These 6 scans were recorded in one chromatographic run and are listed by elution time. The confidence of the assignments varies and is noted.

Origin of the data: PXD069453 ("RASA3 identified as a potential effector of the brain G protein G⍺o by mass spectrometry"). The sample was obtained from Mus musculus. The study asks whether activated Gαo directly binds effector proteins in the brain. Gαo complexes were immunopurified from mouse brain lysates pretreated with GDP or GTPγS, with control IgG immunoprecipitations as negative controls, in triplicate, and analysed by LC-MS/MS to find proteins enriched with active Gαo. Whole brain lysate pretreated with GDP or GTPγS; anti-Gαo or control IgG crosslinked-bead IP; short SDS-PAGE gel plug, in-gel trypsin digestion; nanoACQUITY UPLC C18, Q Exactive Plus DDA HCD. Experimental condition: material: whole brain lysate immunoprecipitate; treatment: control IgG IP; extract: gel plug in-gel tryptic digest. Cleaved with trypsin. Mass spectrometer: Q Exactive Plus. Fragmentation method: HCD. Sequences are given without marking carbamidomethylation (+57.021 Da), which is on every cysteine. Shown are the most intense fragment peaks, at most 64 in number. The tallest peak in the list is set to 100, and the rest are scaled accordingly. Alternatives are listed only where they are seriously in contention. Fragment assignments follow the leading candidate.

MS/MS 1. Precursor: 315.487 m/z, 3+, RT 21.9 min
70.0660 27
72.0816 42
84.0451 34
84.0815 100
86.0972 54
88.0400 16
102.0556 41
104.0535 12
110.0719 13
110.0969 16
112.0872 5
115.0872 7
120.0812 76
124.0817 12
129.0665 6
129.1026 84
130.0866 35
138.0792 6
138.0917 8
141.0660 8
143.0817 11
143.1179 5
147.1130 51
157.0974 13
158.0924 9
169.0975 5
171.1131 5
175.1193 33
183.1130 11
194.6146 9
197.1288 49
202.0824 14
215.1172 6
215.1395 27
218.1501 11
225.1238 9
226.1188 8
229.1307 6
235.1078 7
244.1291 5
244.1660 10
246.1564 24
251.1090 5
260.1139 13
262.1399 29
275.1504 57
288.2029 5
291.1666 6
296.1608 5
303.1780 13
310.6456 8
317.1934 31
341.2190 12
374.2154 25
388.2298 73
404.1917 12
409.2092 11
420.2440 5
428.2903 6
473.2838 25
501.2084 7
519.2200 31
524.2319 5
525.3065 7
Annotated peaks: y1 (147.1130); y2 (262.1399); y3 (409.2092); y4 (524.2319); y1-H2O (129.1026); y1-NH3 (130.0866); y2-H2O (244.1291); b2-NH3 (275.1504); b2-NH3^2 (138.0792); b3-NH3 (404.1917); b4-NH3 (519.2200); b4-NH3^2 (260.1139); immonium E-H2O (84.0451); immonium K-NH3 (84.0815); immonium D (88.0400); immonium E (102.0556); immonium H (110.0719); immonium F (120.0812)
Proposed sequence: (+26)-KHEDFDK, fairly high
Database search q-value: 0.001
Order taken from the database: K1-E3

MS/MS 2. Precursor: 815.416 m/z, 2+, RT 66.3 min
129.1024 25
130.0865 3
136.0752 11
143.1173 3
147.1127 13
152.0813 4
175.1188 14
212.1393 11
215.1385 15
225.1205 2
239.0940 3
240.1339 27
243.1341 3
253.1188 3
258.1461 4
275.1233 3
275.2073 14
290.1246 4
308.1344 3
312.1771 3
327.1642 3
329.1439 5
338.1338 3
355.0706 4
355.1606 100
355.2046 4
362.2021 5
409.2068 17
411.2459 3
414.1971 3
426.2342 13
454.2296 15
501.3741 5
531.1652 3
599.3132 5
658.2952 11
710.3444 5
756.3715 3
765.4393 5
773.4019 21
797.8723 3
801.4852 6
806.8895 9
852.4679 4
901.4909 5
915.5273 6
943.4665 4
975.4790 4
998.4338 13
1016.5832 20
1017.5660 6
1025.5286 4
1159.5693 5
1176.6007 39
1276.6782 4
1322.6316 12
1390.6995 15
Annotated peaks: y1 (147.1127); y2 (275.2073); y4 (501.3741); y7 (801.4852); y8 (915.5273); y10 (1176.6007); y12 (1390.6995); b2 (240.1339); b3 (355.1606); b4 (454.2296); y1-H2O (129.1024); y1-NH3 (130.0865); y10-NH3 (1159.5693); b3-NH3 (338.1338); a2 (212.1393); a3 (327.1642); a4 (426.2342); NDV internal (329.1439); GQDL internal (414.1971)
Proposed sequence: (+26)-VNDVCTNGQDLIKK, fairly high
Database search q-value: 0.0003
Order taken from the database: V1-N2, C5-T6, G8-D10

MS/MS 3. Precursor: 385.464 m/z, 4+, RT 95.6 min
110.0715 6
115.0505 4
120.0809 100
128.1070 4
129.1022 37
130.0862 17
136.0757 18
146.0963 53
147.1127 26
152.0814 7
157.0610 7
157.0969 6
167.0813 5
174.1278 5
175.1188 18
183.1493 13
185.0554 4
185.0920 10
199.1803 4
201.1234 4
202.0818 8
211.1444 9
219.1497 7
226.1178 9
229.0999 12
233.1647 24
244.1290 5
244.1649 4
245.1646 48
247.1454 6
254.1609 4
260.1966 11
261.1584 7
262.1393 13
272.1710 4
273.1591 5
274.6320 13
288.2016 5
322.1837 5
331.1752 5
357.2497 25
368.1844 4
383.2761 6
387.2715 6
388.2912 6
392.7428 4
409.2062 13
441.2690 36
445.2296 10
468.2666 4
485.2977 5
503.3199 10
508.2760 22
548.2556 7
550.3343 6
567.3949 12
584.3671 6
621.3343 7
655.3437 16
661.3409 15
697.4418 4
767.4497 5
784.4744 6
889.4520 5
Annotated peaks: y1 (147.1127); y2 (260.1966); y3 (388.2912); y4 (503.3199); b4 (548.2556); b4^2 (274.6320); b5 (661.3409); b5^2 (331.1752); b7 (889.4520); b7^2 (445.2296); y1-H2O (129.1022); y1-NH3 (130.0862); a1 (152.0814); immonium H (110.0715); immonium F (120.0809)
Proposed sequence: (ac)-HRPDLIDFDKLK, low

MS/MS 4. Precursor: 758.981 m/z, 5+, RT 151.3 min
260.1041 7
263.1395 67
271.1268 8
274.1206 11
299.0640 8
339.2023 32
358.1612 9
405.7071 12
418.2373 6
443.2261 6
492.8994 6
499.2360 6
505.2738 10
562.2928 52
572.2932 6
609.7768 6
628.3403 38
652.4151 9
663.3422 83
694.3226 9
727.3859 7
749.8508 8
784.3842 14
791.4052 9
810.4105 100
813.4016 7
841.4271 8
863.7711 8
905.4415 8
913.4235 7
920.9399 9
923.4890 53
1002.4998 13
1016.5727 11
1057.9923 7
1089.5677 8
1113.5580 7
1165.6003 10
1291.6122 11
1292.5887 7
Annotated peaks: y3 (418.2373); y4 (505.2738); y5 (562.2928); y6 (663.3422); y7 (810.4105); y7^2 (405.7071); y8 (923.4890); y10 (1165.6003); y14^2 (784.3842); y16^2 (920.9399); y27^3 (1002.4998); b15^2 (813.4016); CI internal (274.1206); PLQ internal (339.2023); DEL internal (358.1612); PLQC internal (499.2360)
Proposed sequence: TAPLQCISMAEGHTKPILCLDATDELLFTGSKDR as its M+2 isotope, fairly high
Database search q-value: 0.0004
Order taken from the database: T1-I7, S8-K15, P16-L18, C19-L20, D21-D24, E25-L26, K32-R34

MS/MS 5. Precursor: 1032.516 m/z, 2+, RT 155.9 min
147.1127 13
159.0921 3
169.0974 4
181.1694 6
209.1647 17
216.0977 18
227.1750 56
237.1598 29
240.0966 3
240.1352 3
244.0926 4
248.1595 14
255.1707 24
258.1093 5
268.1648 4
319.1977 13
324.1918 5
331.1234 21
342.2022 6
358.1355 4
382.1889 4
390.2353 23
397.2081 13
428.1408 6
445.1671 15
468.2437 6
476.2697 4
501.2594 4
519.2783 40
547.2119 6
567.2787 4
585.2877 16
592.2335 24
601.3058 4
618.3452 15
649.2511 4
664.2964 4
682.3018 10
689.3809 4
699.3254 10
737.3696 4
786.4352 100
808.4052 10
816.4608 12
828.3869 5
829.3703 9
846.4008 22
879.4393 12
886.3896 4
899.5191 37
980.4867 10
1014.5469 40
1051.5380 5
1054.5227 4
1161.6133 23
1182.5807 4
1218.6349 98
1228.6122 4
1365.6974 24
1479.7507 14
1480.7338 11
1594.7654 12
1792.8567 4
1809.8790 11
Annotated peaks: y1 (147.1127); y2 (248.1595); y3 (319.1977); y4 (390.2353); y5 (519.2783); y6 (618.3452); y7 (689.3809); y8 (786.4352); y9 (899.5191); y10 (1014.5469); y11 (1161.6133); y12 (1218.6349); y13 (1365.6974); y14 (1479.7507); y15 (1594.7654); y17 (1809.8790); b2 (255.1707); b3 (342.2022); b5 (585.2877); b6 (699.3254); b7 (846.4008); y5-H2O (501.2594); y12-NH3^2 (601.3058); y17-NH3 (1792.8567); b2-H2O (237.1598); b3-H2O (324.1918); b5-H2O (567.2787); b6-NH3 (682.3018); b7-H2O (828.3869); b7-NH3 (829.3703); b8-NH3 (886.3896); a2 (227.1750); PA internal (169.0974); SQ internal (216.0977); QD internal (244.0926); PAV internal (268.1648); SQD internal (331.1234); QDN internal (358.1355); DLPA internal (397.2081); SQDN internal (445.1671); PAVEA internal (468.2437)
Proposed sequence: (ac)-LVSQDNFGFDLPAVEAATK, very low

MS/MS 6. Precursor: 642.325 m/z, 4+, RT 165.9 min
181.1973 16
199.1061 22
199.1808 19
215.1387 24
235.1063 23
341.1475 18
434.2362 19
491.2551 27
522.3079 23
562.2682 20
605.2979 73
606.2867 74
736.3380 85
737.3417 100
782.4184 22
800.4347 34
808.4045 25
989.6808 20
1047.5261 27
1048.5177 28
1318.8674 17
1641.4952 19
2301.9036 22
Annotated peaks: y4 (434.2362); y5 (491.2551); y6 (605.2979); y7 (736.3380); y10 (1047.5261); b7 (800.4347); b7-H2O (782.4184); y7 iso1 (737.3417)
Proposed sequence: WQALSTLLEAFGNSPTIMNGSATR as its M+1 isotope, fairly high
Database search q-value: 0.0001
Order taken from the database: W1-L7, L8-S14, P15-I17, S21-R24